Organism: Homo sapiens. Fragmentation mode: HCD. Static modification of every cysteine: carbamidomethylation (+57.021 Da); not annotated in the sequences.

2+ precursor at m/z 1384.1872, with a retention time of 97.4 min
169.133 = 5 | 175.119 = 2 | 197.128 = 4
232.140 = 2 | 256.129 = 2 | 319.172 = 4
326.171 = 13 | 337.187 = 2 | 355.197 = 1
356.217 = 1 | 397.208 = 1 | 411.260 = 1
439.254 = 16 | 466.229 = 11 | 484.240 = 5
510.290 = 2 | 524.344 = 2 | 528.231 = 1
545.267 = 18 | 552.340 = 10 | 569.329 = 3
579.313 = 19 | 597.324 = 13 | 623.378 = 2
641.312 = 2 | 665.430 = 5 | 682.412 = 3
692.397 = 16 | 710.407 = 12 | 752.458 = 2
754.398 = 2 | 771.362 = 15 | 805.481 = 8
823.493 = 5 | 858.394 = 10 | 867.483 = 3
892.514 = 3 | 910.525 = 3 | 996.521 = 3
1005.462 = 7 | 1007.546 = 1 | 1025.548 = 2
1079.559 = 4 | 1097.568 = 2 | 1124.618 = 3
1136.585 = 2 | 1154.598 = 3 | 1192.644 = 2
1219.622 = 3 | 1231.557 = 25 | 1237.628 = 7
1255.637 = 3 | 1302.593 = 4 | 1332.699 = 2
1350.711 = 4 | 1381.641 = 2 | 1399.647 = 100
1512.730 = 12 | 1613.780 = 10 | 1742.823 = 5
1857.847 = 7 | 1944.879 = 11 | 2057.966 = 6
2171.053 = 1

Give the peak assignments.
internal-PV-28 169.133 | y1 175.119 | internal-PV 197.128 | y2 232.140 | b3 256.129 | y3 319.172 | internal-PVE 326.171 | b4-18 337.187 | b4 355.197 | internal-ELI 356.217 | internal-APVE 397.208 | internal-PVEL 439.254 | b5-18 466.229 | b5 484.240 | y5 545.267 | internal-PVELI 552.340 | a6 569.329 | b6-18 579.313 | b6 597.324 | a7 682.412 | b7-18 692.397 | b7 710.407 | y7 771.362 | b8-18 805.481 | b8 823.493 | y8 858.394 | b9-18 892.514 | b9 910.525 | y9 1005.462 | b10-18 1007.546 | b10 1025.548 | b11-18 1136.585 | b11 1154.598 | y11 1231.557 | b12-18 1237.628 | b12 1255.637 | y12 1302.593 | b13-18 1350.711 | y13-18 1381.641 | y13 1399.647 | y14 1512.730 | y15 1613.780 | y16 1742.823 | y17 1857.847 | y18 1944.879 | y19 2057.966 | y20 2171.053

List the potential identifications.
{"SAPVELILSDETLPAPEFSPEPESGR": "99%"}

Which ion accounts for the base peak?
m/z 1399.647 represents y13, namely the last 13 residues (PAPEFSPEPESGR), charge 1+.

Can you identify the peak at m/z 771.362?
Identity of m/z 771.362: y7 - the last 7 residues (PEPESGR), charge 1+.

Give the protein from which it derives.
Alpha-1B-glycoprotein (A1BG, P04217), residues 294 to 319.